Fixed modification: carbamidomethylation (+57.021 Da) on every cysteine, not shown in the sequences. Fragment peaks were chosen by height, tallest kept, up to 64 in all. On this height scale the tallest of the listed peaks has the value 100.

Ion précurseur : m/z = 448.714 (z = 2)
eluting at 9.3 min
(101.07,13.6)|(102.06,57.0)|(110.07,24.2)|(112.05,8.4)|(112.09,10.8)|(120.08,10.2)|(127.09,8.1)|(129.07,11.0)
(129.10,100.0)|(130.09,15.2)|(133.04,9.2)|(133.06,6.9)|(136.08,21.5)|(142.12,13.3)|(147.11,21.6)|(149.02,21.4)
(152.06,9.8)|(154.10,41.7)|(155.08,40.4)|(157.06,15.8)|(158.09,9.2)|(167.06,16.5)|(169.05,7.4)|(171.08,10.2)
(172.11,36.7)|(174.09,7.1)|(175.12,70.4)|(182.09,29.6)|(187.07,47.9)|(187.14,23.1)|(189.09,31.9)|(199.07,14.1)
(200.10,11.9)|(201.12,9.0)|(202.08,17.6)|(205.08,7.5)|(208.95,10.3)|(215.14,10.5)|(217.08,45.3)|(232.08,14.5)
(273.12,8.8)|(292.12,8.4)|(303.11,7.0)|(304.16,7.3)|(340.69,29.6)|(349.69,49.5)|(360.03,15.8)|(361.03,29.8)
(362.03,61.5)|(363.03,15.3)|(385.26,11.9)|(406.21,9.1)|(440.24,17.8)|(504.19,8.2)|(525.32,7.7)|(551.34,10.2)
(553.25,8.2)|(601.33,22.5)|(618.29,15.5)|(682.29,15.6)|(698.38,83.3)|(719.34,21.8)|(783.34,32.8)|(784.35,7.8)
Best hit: ITEM(+15.99)CVK (90%)
Chemical formula: C36H65N9O13S2 | Calculated mass: 895.4143 Da | Intensity explained: 24% | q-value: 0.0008 | Species: Homo sapiens | Measured neutral mass: 895.413 Da | Order not fixed by the main ion series: C5-V6
Assigned peaks:
147.11,y1
406.21,y3
553.25,y4
682.29,y5
783.34,y6
215.14,b2
129.10,y1-H2O
130.09,y1-NH3
618.29,y5-CH4SO
719.34,y6-CH4SO
187.14,a2
102.06,imm(E)
133.04,imm(C(cam))

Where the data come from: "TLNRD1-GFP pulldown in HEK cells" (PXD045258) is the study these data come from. The sample was sourced from Homo sapiens. Sample conditions: strain: HEK293T; material: cell lysate; genotype: transient expression of GFP-TLNRD1; treatment: GFP-TLNRD1 bait; medium: DMEM with 10% fetal bovine serum; extract: GFP-Trap pulldown. Digestion: trypsin. Which instrument and fragmentation? Orbitrap Fusion Lumos and HCD.